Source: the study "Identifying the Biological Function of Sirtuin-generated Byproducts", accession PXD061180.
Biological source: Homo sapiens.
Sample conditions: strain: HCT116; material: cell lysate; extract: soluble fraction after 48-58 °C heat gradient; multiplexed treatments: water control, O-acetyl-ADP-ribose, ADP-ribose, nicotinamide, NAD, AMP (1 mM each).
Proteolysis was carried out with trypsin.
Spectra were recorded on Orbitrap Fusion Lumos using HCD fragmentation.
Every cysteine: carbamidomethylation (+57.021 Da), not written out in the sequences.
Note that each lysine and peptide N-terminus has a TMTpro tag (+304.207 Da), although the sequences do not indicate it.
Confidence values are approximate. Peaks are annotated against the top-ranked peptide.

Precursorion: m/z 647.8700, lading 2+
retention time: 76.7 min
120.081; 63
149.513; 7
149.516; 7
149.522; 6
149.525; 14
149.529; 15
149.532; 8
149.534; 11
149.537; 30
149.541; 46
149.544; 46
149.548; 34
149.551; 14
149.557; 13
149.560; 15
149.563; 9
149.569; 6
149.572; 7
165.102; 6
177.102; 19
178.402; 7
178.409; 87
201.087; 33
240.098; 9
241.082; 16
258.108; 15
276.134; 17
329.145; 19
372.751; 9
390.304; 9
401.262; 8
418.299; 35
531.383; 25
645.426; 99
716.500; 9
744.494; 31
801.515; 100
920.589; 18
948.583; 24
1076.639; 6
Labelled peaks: b(1) = 418.299; b(2) = 531.383; b(3) = 645.426; b(4) = 744.494; b(5) = 801.515; b(6) = 948.583; b(7) = 1076.639; y(2)-H2O = 201.087; y(3)-H2O = 329.145; a(1) = 390.304; a(4) = 716.500; a(6) = 920.589; int. QE-H2O = 240.098; int. QE = 258.108; int. FQ = 276.134; imm. F = 120.081
Candidate: LLNVGFQEA
Probability: 99%
Molecular formula: C53[13C]7H96N12[15N]2O17 | Precursor mass error: +0.1 ppm | Intensity explained: 54% | Source protein: Beta-1,4-galactosyltransferase 1 (B4GALT1, P15291) | Species: Homo sapiens | Precursor neutral mass: 1293.725 Da | Order not fixed by the main ion series: E8-A9